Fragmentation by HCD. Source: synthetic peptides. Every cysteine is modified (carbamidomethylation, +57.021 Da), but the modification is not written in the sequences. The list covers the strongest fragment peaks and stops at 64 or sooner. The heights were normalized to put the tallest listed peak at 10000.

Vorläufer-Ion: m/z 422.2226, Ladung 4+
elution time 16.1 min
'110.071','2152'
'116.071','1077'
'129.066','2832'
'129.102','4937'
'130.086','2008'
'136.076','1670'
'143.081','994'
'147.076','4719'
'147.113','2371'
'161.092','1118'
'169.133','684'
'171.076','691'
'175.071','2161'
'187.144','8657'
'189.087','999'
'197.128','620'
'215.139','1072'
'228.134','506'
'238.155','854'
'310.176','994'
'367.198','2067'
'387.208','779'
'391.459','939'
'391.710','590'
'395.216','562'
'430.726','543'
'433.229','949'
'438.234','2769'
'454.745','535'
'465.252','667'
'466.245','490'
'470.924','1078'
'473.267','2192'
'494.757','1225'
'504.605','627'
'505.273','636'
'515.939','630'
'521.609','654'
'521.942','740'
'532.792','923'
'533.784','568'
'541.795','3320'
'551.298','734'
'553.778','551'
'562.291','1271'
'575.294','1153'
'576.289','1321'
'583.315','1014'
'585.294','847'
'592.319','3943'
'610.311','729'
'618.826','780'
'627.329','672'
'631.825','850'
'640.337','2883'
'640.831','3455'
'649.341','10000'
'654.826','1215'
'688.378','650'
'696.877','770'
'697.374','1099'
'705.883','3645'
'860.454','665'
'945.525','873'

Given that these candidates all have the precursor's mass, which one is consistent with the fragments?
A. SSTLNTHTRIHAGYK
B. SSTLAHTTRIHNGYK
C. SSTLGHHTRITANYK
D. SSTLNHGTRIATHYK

Option: A; peptide: SSTLNTHTRIHAGYK. The counts of b and y ions that match are 17 for A, 9 for B, 9 for C and 10 for D.

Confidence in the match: confident, 99%
Marked peaks: 110.07 (Imm-H); 129.07 (internal AG); 129.10 (y1-H2O); 130.09 (y1-NH3); 136.08 (Imm-Y); 147.08 (a2); 147.11 (y1); 161.09 (internal ST-CO); 171.08 (internal ST-H2O); 175.07 (b2); 187.14 (internal TL-CO); 189.09 (internal ST); 197.13 (internal TL-H2O); 215.14 (internal TL); 228.13 (internal LN); 310.18 (y2); 367.20 (y3); 395.22 (y10^3); 433.23 (y11^3); 438.23 (y4); 470.92 (y12^3); 473.27 (y8^2); 504.61 (y13^3); 532.79 (y9-H2O^2); 541.80 (y9^2); 575.29 (y5); 583.32 (y10-H2O^2); 592.32 (y10^2); 640.34 (y11-H2O^2); 640.83 (y11-NH3^2); 649.34 (y11^2); 688.38 (y6); 696.88 (y12-H2O^2); 697.37 (y12-NH3^2); 705.88 (y12^2); 945.53 (y8)